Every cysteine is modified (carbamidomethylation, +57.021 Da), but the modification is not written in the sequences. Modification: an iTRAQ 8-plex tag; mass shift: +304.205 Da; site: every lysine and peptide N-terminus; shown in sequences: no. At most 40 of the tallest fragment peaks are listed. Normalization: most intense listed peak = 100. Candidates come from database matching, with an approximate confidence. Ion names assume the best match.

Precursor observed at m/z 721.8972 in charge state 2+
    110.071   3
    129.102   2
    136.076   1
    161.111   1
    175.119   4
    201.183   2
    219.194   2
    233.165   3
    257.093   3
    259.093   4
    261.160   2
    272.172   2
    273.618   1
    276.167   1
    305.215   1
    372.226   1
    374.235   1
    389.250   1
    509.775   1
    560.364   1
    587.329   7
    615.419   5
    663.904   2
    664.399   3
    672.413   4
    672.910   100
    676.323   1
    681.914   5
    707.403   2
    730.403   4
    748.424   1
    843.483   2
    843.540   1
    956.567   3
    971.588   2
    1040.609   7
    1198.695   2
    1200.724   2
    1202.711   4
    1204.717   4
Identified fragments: 175.119 y(1) +R | 276.167 y(2) +T | 389.250 y(3) +L | 615.419 y(5) +LI | 971.588 y(8) +QLD | 372.226 y(3)-NH3 | 730.403 b(4)-H3PO4 | 843.483 b(5)-H3PO4 | 956.567 b(6)-H3PO4 | 672.910 prec-H3PO4++ | 305.215 tag ion
Best candidate: S[+79.9663]QLDLILTR - 0.99
PTMs: phosphorylation on S1 | Formula: C53[13C]7H108N16[15N]O21P | Theoretical neutral mass: 1441.7849 Da | Precursor mass error: -3.5 ppm | Intensity explained: 62% | Order taken from the database: Q2-D4

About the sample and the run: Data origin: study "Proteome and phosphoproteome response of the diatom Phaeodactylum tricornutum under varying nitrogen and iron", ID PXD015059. Sample organism: Phaeodactylum tricornutum. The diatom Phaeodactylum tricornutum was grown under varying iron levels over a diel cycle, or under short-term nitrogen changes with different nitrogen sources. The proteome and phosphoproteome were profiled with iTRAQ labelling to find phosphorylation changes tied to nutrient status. Conditions of this sample: material: cells; fraction: fraction 2. Note that the instrument was LTQ Orbitrap Velos.